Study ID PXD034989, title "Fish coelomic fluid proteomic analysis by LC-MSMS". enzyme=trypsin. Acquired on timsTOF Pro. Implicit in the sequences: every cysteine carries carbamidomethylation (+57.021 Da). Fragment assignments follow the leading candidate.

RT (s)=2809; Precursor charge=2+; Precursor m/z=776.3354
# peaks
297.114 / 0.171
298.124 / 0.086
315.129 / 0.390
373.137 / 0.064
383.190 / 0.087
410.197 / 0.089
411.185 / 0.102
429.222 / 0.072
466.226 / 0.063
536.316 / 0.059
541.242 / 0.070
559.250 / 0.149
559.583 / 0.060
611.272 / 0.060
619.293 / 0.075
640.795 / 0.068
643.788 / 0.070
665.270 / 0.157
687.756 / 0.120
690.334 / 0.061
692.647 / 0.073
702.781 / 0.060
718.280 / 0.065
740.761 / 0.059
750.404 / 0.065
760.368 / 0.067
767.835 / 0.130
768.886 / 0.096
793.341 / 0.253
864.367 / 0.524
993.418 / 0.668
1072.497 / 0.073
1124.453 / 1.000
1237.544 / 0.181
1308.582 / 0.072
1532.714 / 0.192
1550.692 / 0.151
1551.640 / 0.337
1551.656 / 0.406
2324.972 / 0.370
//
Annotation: 665.270: y5 | 793.341: y6 | 864.367: y7 | 993.418: y8 | 1124.453: y9 | 1237.544: y10 | 1308.582: y11 | 315.129: b3 | 559.250: b5 | 297.114: b3-18 | 410.197: b4-18 | 411.185: b4-17 | 541.242: b5-18 | 767.835: parent-17^2 | 1551.656: parent
First choice: ENALMEAQEMEEK
Posterior probability: 99%
Alternative assignments: n/a
Molecular formula: C62H102N16O26S2; Share of listed intensity explained: 63%; Bond coverage: 7 of 12; Measured neutral mass: 1550.656 Da